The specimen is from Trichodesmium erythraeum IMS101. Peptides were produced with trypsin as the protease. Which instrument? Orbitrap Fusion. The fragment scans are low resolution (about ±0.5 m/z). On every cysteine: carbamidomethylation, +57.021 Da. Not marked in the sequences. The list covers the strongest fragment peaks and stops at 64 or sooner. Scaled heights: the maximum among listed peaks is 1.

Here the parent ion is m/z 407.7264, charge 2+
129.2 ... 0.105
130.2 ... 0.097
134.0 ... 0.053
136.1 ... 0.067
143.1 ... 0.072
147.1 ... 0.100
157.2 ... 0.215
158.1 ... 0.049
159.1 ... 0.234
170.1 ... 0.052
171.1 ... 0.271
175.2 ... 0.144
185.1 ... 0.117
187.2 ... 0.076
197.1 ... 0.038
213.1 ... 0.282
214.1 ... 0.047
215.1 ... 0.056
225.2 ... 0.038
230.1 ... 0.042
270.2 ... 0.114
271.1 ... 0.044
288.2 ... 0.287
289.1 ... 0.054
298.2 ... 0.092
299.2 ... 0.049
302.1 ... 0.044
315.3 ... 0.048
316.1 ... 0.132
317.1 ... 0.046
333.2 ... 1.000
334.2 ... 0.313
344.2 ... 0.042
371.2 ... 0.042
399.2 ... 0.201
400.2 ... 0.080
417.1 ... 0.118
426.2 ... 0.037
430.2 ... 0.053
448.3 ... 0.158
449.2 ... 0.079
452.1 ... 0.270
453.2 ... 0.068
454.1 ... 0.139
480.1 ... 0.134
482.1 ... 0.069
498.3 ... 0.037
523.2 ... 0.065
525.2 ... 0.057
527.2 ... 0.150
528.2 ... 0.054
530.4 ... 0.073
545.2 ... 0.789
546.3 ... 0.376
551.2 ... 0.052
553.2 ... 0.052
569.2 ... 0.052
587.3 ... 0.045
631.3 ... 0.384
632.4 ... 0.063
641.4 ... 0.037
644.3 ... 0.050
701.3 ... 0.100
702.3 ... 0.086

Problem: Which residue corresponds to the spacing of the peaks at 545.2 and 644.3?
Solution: Taking the difference yields 99.1, in agreement with valine (V), residue mass 99.1.

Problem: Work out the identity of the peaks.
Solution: y1 +K (147.1); y2 +W (333.2); y3 +D (448.3); y4 +P (545.2); y5 +V (644.3); y6 +G (701.3); b2 +IG (171.1); b3 +V (270.2); y2-NH3 (316.1); y3-H2O (430.2); y4-H2O (527.2); a2 (143.1); imm(W) (159.1); y4+i (546.3)

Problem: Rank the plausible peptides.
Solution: IGVPDWK (99%)